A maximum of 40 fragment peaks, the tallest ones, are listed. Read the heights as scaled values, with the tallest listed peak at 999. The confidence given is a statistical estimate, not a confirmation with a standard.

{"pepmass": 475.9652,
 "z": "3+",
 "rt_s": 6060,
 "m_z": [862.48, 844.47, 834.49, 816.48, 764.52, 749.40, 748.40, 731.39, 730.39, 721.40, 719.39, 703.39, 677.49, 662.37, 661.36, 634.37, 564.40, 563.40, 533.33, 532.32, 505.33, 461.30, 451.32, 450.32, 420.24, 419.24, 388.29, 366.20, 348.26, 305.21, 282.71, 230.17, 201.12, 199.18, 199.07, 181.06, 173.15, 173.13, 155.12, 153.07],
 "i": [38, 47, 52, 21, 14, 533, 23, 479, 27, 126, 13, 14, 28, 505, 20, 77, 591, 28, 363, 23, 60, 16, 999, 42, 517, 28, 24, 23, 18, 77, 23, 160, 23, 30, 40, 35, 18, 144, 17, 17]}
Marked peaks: y1+ = 451.32; y2+ = 564.40; y2++ = 282.71; y3+ = 677.49; y4+ = 764.52; b1+ = 420.24; b2+ = 533.33; b3+ = 662.37; b4+ = 749.40; b5+ = 862.48; b4-H2O+ = 731.39; b5-H2O+ = 844.47; a2+ = 505.33; a3+ = 634.37; a4+ = 721.40; a5+ = 834.49; SI-CO internal = 173.13; SI internal = 201.12; intact tag = 305.21
Sequence: [+304.2071]-DLESIIK[+304.2071]
ID confidence: near certain, 98%
Also possible: none
PTMs: a TMTpro tag on the N-terminus and a TMTpro tag on K7
Theoretical neutral mass: 1424.8736 Da
Error: +0.1 ppm
Bonds covered: 6 of 6
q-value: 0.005
Species: Homo sapiens
Measured neutral mass: 1424.874 Da

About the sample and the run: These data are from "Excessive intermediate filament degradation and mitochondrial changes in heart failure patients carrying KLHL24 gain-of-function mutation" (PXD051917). Sample organism: Homo sapiens. Protein digestion was performed with trypsin. MS/MS on Orbitrap Exploris 480, fragmentation by HCD.